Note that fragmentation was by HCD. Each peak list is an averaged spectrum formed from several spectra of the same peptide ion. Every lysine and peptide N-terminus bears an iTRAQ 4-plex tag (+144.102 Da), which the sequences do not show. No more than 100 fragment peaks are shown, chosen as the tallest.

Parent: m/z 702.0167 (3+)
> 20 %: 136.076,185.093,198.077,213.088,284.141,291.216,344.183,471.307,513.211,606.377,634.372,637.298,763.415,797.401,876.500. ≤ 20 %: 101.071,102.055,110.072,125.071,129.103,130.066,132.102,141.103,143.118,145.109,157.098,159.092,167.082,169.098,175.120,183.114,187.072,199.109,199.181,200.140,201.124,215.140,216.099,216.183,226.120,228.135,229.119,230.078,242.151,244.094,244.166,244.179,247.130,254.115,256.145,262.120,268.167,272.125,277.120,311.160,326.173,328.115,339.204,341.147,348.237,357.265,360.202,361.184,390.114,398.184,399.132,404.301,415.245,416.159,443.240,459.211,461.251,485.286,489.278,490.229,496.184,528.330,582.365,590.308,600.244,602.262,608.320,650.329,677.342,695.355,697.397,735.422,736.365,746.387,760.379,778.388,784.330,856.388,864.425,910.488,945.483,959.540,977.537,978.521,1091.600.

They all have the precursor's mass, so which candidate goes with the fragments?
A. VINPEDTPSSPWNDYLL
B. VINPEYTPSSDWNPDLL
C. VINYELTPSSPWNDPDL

Choice C (VINYELTPSSPWNDPDL).

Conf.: near certain
Identified fragments: 763.415 [b5+], 136.076 [immonium Y], 471.307 [b3+], 344.183 [y3+], 513.211 [int(PWND)], 634.372 [b4+], 876.500 [b6+], 606.377 [a4+], 244.179 [b1+], 145.109 [cleaved tag], 102.055 [immonium E], 357.265 [b2+], 398.184 [int(PWN)], 159.092 [immonium W], 254.115 [int(PSS-H2O)], 328.115 [int(DPD)], 959.540 [b7-H2O+], 132.102 [y1+], 247.130 [y2+], 735.422 [a5+], 459.211 [y4+], 326.173 [y3-H2O+], 272.125 [int(PSS)], 216.183 [a1+], 416.159 [int(WND)], 229.119 [y2-H2O+], 856.388 [y7+], 746.387 [b5-NH3+]